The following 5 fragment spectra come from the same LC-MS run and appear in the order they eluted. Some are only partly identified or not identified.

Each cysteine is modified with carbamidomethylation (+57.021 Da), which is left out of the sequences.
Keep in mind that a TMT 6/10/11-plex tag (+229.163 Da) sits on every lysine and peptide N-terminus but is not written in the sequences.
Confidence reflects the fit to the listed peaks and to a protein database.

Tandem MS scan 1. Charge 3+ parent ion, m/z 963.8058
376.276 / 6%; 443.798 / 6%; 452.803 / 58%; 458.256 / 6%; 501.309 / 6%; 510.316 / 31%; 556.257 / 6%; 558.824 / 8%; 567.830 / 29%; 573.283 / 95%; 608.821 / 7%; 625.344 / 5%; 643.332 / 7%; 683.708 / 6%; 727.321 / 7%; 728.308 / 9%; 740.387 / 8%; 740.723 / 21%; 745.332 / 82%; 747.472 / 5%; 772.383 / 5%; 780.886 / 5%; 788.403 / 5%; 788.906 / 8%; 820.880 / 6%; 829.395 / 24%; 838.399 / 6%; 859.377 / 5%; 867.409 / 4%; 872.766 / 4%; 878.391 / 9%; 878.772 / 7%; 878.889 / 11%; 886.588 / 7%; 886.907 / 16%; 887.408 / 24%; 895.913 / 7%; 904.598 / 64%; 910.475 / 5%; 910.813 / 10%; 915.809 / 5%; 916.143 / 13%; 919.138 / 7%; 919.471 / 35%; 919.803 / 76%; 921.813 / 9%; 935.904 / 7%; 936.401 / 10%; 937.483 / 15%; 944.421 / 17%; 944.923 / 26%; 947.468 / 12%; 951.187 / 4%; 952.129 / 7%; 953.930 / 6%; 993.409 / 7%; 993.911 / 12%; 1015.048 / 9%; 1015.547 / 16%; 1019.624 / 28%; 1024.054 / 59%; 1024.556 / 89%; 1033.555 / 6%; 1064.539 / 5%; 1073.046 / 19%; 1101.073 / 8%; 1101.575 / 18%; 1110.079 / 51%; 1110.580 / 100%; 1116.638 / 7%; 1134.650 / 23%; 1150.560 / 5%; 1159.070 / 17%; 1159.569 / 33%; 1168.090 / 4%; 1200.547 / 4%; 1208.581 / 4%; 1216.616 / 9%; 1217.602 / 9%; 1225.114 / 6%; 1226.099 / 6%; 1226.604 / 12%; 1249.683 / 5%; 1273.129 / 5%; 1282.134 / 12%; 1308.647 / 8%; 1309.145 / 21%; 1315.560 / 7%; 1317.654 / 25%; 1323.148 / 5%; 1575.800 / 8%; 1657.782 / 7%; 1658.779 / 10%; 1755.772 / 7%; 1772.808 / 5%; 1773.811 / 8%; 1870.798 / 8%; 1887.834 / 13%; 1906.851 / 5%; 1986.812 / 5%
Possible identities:
  NNDGDNKS[Phospho]QEDDDGNKK	99%
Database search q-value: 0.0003; Protein match: Protein PFC0760c (PFC0760c, O77384); Taxon: Plasmodium falciparum; Precursor neutral mass: 2888.396 Da
Explained peaks:
| m/z | ion |
|---|---|
| 1110.58 | y14-H3PO4 2+ isotope |
| 573.28 | b3 |
| 1024.56 | y12-H3PO4 2+ isotope |
| 745.33 | b5 |
| 904.60 | y4 |
| 1024.05 | y12-H3PO4 2+ |
| 452.80 | y4 2+ |
| 1110.08 | y14-H3PO4 2+ |
| 1159.57 | y14 2+ isotope |
| 510.32 | y5 2+ |
| 567.83 | y6 2+ |
| 1019.62 | y5 |
| 944.92 | b13-H3PO4 2+ isotope |
| 887.41 | b12-H3PO4 2+ isotope |
| 829.40 | b11-H3PO4 2+ |
| 1134.65 | y6 |
| 1073.05 | y12 2+ |
| 944.42 | b13-H3PO4 2+ |
| 1159.07 | y14 2+ |
| 886.91 | b12-H3PO4 2+ |
| 1887.83 | b13-H3PO4 |
| 993.91 | b13 2+ isotope |
| 878.89 | b11 2+ isotope |
| 1658.78 | b11-H3PO4 isotope |
| 936.40 | b12 2+ isotope |
| 878.39 | b11 2+ |
| 728.31 | b5-NH3 |
| 1870.80 | b12 |
| 1773.81 | b12-H3PO4 isotope |
| 788.91 | y10-H3PO4 2+ isotope |
| 1575.80 | y10-H3PO4 |
| 558.82 | y6-H2O 2+ |
| 727.32 | b5-H2O |
| 935.90 | b12 2+ |
| 1657.78 | b11-H3PO4 |
| 993.41 | b13 2+ |
| 1755.77 | b11 |
| 1116.64 | y6-H2O |
| 886.59 | y4-H2O |
| 643.33 | b8-H3PO4 2+ |
| 608.82 | b7 2+ |
| 501.31 | y5-H2O 2+ |
| 458.26 | b2 |
| 376.28 | y1 |
| 556.26 | b3-NH3 |
| 859.38 | b6 |
| 788.40 | y10-H3PO4 2+ |
| 1772.81 | b12-H3PO4 |
| 1064.54 | y12-NH3 2+ |
| 1249.68 | y7 |
| 1150.56 | y14-NH3 2+ |
| 625.34 | y7 2+ |
| 1208.58 | b16-H3PO4 2+ |

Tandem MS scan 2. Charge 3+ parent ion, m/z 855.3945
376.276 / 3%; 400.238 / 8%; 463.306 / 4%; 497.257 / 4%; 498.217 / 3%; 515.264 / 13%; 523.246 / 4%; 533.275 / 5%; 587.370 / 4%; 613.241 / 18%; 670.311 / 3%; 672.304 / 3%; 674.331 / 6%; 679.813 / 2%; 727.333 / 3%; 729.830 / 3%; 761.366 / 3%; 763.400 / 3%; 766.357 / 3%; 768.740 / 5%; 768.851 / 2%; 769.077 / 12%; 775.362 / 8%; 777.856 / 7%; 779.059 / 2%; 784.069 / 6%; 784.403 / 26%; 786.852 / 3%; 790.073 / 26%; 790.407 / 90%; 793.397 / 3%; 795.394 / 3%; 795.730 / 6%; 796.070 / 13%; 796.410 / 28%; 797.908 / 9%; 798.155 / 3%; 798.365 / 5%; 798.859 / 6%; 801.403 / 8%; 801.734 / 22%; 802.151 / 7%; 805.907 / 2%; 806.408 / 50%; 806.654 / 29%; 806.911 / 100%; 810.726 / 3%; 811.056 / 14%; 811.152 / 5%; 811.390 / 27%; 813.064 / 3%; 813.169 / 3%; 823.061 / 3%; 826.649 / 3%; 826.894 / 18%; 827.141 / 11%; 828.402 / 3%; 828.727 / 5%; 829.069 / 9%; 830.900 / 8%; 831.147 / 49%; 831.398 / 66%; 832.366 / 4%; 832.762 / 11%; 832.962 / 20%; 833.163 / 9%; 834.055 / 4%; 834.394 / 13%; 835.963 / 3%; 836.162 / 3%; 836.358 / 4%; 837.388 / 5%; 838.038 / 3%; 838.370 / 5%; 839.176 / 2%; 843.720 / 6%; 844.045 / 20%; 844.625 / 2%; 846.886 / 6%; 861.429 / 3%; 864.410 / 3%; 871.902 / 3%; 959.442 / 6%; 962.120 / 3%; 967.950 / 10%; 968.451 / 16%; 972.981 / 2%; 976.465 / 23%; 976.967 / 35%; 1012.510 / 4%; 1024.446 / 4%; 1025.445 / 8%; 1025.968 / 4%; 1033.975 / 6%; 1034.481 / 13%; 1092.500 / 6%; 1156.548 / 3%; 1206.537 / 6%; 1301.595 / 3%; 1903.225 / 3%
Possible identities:
  ST[Phospho]DPIGINNHNNNNNLSSSSR	55%
  S[Phospho]TDPIGINNHNNNNNLSSSSR	35%
The site of the modification is ambiguous.
Protein match: CCR4-associated factor 1 (PF3D7_0811300, C0H4T9); Taxon: Plasmodium falciparum; Precursor neutral mass: 2563.162 Da
Explained peaks under the best match:
| m/z | ion |
|---|---|
| 976.97 | y18 2+ isotope |
| 976.47 | y18 2+ |
| 613.24 | b3 |
| 968.45 | y18-NH3 2+ isotope |
| 1034.48 | y19 2+ isotope |
| 515.26 | b3-H3PO4 |
| 967.95 | y18-NH3 2+ |
| 400.24 | b2-H3PO4 |
| 1092.50 | y10 |
| 1033.98 | y19 2+ |
| 1206.54 | y11 |
| 523.25 | y5 |
| 672.30 | y12 2+ |
| 498.22 | b2 |
| 864.41 | y8 |
| 679.81 | b10 2+ |

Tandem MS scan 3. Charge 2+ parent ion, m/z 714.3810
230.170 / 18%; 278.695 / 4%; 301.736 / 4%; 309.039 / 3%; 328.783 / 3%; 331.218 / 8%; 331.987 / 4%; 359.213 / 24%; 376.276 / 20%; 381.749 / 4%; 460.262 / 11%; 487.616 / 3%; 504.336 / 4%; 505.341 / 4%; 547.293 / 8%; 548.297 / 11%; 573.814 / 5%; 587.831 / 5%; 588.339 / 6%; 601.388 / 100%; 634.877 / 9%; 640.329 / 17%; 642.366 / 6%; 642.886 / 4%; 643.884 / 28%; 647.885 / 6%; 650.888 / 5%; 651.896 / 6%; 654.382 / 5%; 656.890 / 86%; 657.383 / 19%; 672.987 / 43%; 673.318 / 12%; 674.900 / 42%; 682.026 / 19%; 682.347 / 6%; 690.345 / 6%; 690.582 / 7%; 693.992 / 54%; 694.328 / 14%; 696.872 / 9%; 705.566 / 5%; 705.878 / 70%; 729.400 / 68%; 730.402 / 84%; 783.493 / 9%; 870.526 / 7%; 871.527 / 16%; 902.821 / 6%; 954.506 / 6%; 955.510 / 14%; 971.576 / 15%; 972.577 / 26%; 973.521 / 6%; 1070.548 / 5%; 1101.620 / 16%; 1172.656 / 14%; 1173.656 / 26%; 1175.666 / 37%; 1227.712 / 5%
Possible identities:
  ETSLS[Phospho]PQK	99%
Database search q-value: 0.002; Protein match: Ubiquitin carboxyl-terminal hydrolase (PF3D7_0527200, Q8I3J3); Taxon: Plasmodium falciparum; Precursor neutral mass: 1426.747 Da
Explained peaks:
| m/z | ion |
|---|---|
| 601.39 | y3 |
| 729.40 | b5-H3PO4 |
| 359.21 | b1 |
| 376.28 | y1 |
| 230.17 | intact tag |
| 971.58 | y7-H3PO4 |
| 460.26 | b2 |
| 783.49 | y5-H3PO4 |
| 331.22 | a1 |
| 547.29 | b3 |
| 870.53 | y6-H3PO4 |
| 954.51 | b7-H3PO4 |
| 642.37 | b4-H2O |
| 504.34 | y2 |

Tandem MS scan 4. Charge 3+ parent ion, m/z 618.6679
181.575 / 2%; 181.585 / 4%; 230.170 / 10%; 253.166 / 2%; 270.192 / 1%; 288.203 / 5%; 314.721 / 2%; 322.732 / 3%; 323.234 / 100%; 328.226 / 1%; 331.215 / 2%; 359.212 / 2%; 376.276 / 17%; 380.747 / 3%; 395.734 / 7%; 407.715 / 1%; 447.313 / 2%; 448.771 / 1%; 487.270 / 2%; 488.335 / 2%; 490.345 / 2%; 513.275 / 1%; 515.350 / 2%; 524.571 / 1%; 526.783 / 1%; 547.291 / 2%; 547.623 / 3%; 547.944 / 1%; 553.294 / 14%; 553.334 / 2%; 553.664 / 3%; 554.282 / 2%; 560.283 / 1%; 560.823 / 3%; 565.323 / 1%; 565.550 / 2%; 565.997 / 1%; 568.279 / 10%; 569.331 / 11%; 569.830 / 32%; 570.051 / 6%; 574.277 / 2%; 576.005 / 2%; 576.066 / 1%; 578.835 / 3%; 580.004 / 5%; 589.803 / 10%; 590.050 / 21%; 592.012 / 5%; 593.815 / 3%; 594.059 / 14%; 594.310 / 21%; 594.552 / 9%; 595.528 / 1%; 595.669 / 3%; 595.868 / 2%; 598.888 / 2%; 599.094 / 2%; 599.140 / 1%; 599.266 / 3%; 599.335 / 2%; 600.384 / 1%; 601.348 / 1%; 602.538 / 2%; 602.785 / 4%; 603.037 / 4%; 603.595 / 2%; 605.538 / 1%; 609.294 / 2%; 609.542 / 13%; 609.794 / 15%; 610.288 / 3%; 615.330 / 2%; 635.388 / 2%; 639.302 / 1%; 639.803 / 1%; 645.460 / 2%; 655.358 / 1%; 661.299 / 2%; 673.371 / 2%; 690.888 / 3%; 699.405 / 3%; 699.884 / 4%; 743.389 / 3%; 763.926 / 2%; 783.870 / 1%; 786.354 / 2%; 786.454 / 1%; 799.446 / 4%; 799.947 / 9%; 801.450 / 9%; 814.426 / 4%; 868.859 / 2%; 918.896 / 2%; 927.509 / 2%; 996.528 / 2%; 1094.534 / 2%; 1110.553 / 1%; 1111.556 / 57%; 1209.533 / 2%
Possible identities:
  EQQQALS[Phospho]DIRK	99%
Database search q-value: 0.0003; Protein match: PUB domain-containing protein, putative (PF3D7_0813500, Q8IAX1); Taxon: Plasmodium falciparum; Precursor neutral mass: 1852.982 Da
Explained peaks:
| m/z | ion |
|---|---|
| 323.23 | y3 2+ |
| 1111.56 | b8-H3PO4 |
| 376.28 | y1 |
| 230.17 | intact tag |
| 814.43 | b5 |
| 699.41 | y10-H3PO4 2+ |
| 380.75 | y4 2+ |
| 743.39 | b4 |
| 1209.53 | b8 |
| 359.21 | b1 |
| 515.35 | y2-NH3 |
| 927.51 | b6 |
| 996.53 | b7-H3PO4 |
| 314.72 | y3-NH3 2+ |
| 615.33 | b3 |
| 331.22 | a1 |
| 645.46 | y3 |
| 487.27 | b2 |

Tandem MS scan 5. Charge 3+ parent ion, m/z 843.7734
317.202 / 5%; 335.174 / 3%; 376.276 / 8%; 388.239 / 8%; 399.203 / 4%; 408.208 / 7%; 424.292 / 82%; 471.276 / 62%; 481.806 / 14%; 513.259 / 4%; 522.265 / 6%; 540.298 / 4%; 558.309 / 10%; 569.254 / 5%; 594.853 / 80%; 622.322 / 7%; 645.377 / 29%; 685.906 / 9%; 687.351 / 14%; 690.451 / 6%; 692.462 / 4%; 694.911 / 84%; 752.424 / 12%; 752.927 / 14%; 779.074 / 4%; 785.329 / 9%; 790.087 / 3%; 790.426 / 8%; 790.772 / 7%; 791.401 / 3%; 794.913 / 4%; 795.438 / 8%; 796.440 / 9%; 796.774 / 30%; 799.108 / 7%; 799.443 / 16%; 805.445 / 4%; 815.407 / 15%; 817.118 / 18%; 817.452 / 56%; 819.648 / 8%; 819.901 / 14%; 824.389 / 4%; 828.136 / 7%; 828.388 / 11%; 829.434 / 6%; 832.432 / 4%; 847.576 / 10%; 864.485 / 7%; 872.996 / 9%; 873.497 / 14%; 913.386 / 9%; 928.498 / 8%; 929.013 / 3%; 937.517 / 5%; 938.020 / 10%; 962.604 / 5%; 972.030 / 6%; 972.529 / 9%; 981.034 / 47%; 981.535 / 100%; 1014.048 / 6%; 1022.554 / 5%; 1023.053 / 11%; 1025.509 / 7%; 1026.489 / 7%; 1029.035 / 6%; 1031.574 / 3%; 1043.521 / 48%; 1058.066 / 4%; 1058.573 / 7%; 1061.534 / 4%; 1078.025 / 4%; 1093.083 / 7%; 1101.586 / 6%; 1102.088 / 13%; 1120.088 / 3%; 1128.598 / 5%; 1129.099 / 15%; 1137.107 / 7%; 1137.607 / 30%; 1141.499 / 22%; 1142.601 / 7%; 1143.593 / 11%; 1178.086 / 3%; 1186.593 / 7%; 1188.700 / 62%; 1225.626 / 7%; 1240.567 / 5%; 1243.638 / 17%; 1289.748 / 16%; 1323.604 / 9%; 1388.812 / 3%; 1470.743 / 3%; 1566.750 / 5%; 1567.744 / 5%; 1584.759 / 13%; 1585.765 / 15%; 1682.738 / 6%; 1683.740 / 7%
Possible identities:
  SAT[Phospho]SEQLDVTPEDNKK	85%
  SATS[Phospho]EQLDVTPEDNKK	15%
The site of the modification is ambiguous.
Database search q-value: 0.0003; Protein match: SPRY domain-containing protein, putative (PF3D7_1014300, Q8IJQ2); Taxon: Plasmodium falciparum; Precursor neutral mass: 2528.298 Da
Explained peaks under the best match:
| m/z | ion |
|---|---|
| 981.54 | y13 2+ isotope |
| 694.91 | y8 2+ |
| 424.29 | y3 2+ |
| 594.85 | y6 2+ |
| 1188.70 | y6 |
| 471.28 | b3-H3PO4 |
| 1043.52 | b8-H3PO4 |
| 981.03 | y13 2+ |
| 645.38 | y7 2+ |
| 1141.50 | b8 |
| 1243.64 | b10-H3PO4 |
| 1289.75 | y7 |
| 1585.77 | b13-H3PO4 isotope |
| 815.41 | b6-H3PO4 |
| 481.81 | y4 2+ |
| 752.93 | y9 2+ isotope |
| 873.50 | y11 2+ isotope |
| 687.35 | b5-H3PO4 |
| 1584.76 | b13-H3PO4 |
| 752.42 | y9 2+ |
| 1023.05 | y14-H3PO4 2+ isotope |
| 847.58 | y3 |
| 558.31 | b4-H3PO4 |
| 1323.60 | b10-H2O |
| 913.39 | b6 |
| 685.91 | y8-H2O 2+ |
| 785.33 | b5 |
| 873.00 | y11 2+ |
| 972.53 | y13-NH3 2+ |
| 376.28 | y1 |
| 928.50 | b7-H3PO4 |
| 388.24 | b2 |
| 1683.74 | b13 isotope |
| 864.49 | y11-NH3 2+ |
| 1058.57 | y15-H3PO4 2+ isotope |
| 1682.74 | b13 |
| 972.03 | y13-H2O 2+ |
| 1022.55 | y14-H3PO4 2+ |
| 317.20 | b1 |
| 962.60 | y4 |
| 569.25 | b3 |
| 1240.57 | b9 |
| 937.52 | y12 2+ |
| 1058.07 | y15-H3PO4 2+ |
| 1388.81 | y8 |

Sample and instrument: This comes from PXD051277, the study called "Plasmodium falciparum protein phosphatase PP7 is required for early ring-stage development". Taxonomy: Plasmodium falciparum 3D7. Experimental condition: strain: 3D7 DiCre PP7-HA:loxP; material: schizonts (saponin-lysed parasite pellet); medium: RPMI 1640 with Albumax II in human erythrocytes; extract: SMOAC phosphopeptide enrichment, basic reversed-phase fractionation; tmt channels: vehicle (DMSO) vs rapamycin-induced PP7 disruption, 5 each; fraction: fraction 4. Digestion was done with trypsin. Fragmentation by CID; spectra measured on Orbitrap Eclipse.